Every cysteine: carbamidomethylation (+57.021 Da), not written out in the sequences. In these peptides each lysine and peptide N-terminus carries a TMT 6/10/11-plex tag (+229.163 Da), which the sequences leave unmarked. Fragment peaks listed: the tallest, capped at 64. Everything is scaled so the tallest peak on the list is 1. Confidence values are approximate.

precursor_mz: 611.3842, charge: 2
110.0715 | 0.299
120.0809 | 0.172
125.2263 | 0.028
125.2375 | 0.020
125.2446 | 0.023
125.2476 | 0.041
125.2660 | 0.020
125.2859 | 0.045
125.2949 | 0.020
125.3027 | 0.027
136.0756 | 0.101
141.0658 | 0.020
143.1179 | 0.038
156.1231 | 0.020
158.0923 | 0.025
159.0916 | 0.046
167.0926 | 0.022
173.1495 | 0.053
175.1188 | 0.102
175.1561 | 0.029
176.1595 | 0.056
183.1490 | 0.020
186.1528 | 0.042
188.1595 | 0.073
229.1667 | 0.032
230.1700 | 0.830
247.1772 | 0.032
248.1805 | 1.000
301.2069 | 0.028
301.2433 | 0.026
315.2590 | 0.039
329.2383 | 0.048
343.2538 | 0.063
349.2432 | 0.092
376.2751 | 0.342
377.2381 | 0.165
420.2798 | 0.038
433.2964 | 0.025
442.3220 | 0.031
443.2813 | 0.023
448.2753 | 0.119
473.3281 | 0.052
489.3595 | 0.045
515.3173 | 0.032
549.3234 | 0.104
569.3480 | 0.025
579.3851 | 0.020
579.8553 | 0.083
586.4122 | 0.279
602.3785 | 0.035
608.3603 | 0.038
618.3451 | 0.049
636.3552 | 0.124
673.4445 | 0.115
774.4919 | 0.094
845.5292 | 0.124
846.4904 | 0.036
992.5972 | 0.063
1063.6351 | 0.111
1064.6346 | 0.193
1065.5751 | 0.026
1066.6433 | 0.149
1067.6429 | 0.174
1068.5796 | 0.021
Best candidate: FATSPLK (99%)
Chemical formula: C52[13C]8H98N10[15N]2O14; Calculated mass: 1220.7535 Da; Error: +0.3 ppm; Intensity explained: 45%; Bond coverage: 6 of 6; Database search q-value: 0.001; Order taken from the database: none
Fragment assignments:
- whole tag, 230.1700
- y1, 376.2751
- y3, 586.4122
- imm F, 120.0809
- b1, 377.2381
- b4, 636.3552
- y6, 845.5292
- b2, 448.2753
- y4, 673.4445
- b3, 549.3234
- y5, 774.4919
- a1, 349.2432
- b4-H2O, 618.3451
- y2, 489.3595
- a2, 420.2798
- a4, 608.3603
- b6, 846.4904
- precursor-H2O^2, 602.3785

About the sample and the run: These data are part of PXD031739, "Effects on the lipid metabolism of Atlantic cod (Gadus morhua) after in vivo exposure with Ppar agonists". Species sampled: Gadus morhua. Conditions of this sample: material: liver. Digestion enzyme: trypsin. The spectra come from Q Exactive, and fragmentation was by HCD.